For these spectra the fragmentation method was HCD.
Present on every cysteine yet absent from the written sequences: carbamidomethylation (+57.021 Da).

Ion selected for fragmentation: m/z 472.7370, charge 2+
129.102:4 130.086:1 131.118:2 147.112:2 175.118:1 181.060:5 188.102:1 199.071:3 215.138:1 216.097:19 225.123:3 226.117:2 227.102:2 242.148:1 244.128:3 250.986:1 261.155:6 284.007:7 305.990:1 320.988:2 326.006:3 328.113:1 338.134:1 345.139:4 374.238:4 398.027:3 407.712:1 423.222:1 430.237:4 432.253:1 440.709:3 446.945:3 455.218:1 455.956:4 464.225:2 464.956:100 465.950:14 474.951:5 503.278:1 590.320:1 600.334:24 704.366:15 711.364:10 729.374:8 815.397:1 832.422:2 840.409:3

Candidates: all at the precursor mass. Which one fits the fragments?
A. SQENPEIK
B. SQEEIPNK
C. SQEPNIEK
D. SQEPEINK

Option D.

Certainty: almost certain, 99%
Assigned peaks:
mz,ion
147.11,y1
261.16,y2
374.24,y3
503.28,y4
600.33,y5
729.37,y6
216.10,b2
345.14,b3
129.10,y1-H2O
130.09,y1-NH3
244.13,y2-NH3
711.36,y6-H2O
840.41,y7-NH3
199.07,b2-NH3
328.11,b3-NH3
188.10,a2
464.23,prec-NH3++